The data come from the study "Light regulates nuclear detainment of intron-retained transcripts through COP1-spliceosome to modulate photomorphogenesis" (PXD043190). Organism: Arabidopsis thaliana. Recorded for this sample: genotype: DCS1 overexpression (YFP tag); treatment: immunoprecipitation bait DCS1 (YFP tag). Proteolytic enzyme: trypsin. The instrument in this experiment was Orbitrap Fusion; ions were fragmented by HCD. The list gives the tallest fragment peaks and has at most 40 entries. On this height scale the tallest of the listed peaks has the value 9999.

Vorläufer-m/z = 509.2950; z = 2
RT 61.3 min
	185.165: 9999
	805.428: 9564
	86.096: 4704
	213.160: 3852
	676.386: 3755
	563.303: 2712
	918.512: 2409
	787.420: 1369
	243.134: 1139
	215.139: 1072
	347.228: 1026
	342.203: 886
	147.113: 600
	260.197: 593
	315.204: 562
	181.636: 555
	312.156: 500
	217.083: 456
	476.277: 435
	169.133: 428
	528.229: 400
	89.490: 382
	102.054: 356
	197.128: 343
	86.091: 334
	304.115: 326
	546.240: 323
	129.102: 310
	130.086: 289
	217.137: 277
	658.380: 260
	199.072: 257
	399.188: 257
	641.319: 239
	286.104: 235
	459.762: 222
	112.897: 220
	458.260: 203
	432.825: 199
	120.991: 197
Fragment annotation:
y1: 147.113
y2: 260.197
y3: 347.228
y4: 476.277
y5: 563.303
y6: 676.386
y7: 805.428
y8: 918.512
y8^2: 459.762
b2: 213.160
b3: 342.203
y1-H2O: 129.102
y1-NH3: 130.086
y4-H2O: 458.260
y6-H2O: 658.380
y7-H2O: 787.420
a2: 185.165
internal SE-H2O: 199.072
internal LE-CO: 215.139
internal SE: 217.083
internal LE: 243.134
internal SES-H2O: 286.104
internal SES: 304.115
Imm-L/I: 86.096
Imm-E: 102.054
Sequence: VLELSESLK, probability 99%
Modifications: none | Molecular formula: C45H80N10O16 | Calculated monoisotopic mass: 1016.5754 Da | Matched intensity: 90% | Cleavages seen: 8 of 8 | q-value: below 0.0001 | Neutral mass: 1016.575 Da | Order not shown by the fragments: none